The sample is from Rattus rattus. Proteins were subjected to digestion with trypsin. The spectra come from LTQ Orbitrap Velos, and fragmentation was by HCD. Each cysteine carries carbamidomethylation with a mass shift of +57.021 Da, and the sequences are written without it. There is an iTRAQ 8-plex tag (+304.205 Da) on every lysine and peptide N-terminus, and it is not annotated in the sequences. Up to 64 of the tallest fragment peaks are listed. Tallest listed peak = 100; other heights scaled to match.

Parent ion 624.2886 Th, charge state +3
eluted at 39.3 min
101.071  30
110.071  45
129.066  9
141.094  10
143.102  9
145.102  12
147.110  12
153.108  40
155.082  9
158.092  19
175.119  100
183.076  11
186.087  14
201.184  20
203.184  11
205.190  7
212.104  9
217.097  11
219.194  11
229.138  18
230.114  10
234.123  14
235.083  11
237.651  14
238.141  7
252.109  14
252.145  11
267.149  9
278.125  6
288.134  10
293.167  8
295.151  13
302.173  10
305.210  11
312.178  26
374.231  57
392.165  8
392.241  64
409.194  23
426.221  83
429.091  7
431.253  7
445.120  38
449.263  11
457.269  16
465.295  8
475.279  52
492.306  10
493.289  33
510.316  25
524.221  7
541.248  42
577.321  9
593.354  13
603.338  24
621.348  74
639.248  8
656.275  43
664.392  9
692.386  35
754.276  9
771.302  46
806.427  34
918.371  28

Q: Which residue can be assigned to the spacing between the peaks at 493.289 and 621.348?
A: A gap of 128.059 fits glutamine (Q), residue mass 128.059.

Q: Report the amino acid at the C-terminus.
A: Arginine, written R.

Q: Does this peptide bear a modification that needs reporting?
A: No.

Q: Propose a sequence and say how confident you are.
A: STQANFFDDDNHR (prob. 0.99)

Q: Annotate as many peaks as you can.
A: 175.119 = y1, 426.221 = y3, 621.348 = b3, 392.241 = b1, 475.279 = b2-H2O, 771.302 = y6, 110.071 = immonium H, 656.275 = y5, 541.248 = y4, 692.386 = b4, 806.427 = b5, 493.289 = b2, 101.071 = immonium Q, 918.371 = y7, 312.178 = y2, 603.338 = b3-H2O, 409.194 = y3-NH3, 158.092 = y1-NH3, 186.087 = internal AN, 252.109 = internal NH, 593.354 = a3, 295.151 = y2-NH3, 305.210 = whole tag, 230.114 = internal TQ, 212.104 = internal TQ-H2O, 754.276 = y6-NH3, 664.392 = a4, 465.295 = a2, 639.248 = y5-NH3, 524.221 = y4-NH3

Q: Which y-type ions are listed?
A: y1, y2, y3, y4, y5, y6 and y7.

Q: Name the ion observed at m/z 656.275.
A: The peak at m/z 656.275 comes from y5, that is, the last 5 residues (DDNHR), charge 1+.

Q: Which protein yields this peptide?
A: Serine/threonine-protein kinase SMG1 (Smg1, A0A8I6GK52, Rattus norvegicus), residues 3000 to 3012.

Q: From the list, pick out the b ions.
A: b1, b2, b3, b4 and b5.